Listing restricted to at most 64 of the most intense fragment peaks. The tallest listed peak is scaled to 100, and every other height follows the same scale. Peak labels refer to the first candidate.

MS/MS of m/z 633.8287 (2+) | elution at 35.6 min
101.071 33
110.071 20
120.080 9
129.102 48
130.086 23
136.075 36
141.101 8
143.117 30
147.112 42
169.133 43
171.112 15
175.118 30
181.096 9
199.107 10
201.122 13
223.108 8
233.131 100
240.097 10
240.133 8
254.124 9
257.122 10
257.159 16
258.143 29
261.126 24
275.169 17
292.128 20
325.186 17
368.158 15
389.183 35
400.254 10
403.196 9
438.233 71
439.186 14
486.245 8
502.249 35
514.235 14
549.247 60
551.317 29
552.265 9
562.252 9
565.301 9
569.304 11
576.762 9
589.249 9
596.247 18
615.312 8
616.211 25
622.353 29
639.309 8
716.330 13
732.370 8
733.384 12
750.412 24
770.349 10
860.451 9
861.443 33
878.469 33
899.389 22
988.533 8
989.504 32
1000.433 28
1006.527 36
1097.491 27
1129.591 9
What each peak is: y1+ at 147.11, y2+ at 275.17, y3+ at 438.23, y4+ at 551.32, y5+ at 622.35, y6+ at 750.41, y7+ at 878.47, y8+ at 1006.53, b2+ at 261.13, b3+ at 389.18, b6+ at 716.33, y1-H2O+ at 129.10, y1-NH3+ at 130.09, y2-H2O+ at 257.16, y2-NH3+ at 258.14, y6-NH3+ at 733.38, y7-NH3+ at 861.44, y8-NH3+ at 989.50, b3-CH4SO+ at 325.19, a2+ at 233.13, int. QQ at 257.12, int. YQ at 292.13, Q immonium at 101.07, Y immonium at 136.08
Peptide matches:
1. M(ox)LQQQAIYQK (0.99)
Calculated mass: 1265.6438 Da | Precursor mass error: -0.8 ppm | Intensity explained: 55% | Bonds covered: 8 of 9 | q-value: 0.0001 | From protein: Probable ATP-binding protein YheS (VC_2608, Q9KNX2) | Residues: 268-277 | Protein's organism: Vibrio cholerae | Residues the ladder does not order: M1-L2

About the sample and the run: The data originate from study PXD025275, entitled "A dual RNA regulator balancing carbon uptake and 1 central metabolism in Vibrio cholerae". The sample under study is from Vibrio cholerae O1 biovar El Tor str. N16961. Proteolytic enzyme: trypsin. Recorded with HCD fragmentation (instrument: Q Exactive Plus).